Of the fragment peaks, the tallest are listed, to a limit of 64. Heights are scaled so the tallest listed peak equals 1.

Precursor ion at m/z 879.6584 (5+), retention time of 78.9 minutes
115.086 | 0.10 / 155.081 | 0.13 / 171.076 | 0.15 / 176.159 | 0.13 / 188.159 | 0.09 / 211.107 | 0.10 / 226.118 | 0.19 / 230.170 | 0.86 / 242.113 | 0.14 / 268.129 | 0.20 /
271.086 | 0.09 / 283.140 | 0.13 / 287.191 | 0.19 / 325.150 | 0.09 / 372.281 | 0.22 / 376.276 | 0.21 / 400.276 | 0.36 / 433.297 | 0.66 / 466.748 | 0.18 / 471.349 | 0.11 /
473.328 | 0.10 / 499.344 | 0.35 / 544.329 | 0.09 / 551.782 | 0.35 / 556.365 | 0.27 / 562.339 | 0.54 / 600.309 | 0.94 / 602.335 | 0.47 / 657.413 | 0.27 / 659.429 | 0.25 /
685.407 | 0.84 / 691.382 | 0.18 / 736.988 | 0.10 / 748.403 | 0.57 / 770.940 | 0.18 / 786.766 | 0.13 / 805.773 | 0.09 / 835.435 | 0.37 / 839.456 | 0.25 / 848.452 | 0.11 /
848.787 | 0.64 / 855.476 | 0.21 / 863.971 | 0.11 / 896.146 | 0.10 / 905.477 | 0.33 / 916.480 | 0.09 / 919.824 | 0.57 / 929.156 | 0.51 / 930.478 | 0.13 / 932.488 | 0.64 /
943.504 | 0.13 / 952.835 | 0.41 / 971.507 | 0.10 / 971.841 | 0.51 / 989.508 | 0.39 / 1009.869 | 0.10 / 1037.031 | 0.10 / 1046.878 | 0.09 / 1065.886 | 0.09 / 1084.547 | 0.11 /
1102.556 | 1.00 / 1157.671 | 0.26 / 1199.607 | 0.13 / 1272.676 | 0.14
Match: not identified
Precursor neutral mass: 4393.256 Da

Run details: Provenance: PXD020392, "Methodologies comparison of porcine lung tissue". Species of origin: Sus scrofa domesticus. Sample details: material: lung tissue; tmt mix: control and hydrogen sulfide inhalation lung samples; fraction: fraction 4. The digestion used trypsin. Instrument used: Orbitrap Fusion Lumos. Fragmentation used: HCD.